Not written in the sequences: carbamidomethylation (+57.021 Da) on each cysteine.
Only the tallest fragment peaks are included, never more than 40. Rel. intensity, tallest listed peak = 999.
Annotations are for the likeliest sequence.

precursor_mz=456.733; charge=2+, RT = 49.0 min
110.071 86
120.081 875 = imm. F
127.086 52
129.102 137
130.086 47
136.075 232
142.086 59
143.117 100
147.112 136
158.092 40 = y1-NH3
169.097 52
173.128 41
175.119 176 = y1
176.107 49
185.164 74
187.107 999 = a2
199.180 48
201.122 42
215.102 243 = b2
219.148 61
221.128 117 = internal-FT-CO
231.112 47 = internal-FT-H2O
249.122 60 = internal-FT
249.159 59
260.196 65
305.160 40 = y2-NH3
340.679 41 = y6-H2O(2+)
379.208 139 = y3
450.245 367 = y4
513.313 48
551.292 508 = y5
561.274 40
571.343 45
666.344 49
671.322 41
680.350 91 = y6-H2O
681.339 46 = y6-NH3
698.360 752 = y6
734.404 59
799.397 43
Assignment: DVFTAGFR (prob. 99%)
Modified residues: none
Explained intensity: 73%
Backbone bonds with an ion: 5 of 7
Protein match: Uncharacterized protein LOC116289846 isoform X1 (LOC116289846, A0A6P8HAK7)
Position in protein: 1017-1024
Measured neutral mass: 911.451 Da

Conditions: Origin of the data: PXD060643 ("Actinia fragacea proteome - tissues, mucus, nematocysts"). The material is from Actinia fragacea. Enzymatic digestion was performed using trypsin. Instrument for these spectra: Q Exactive HF.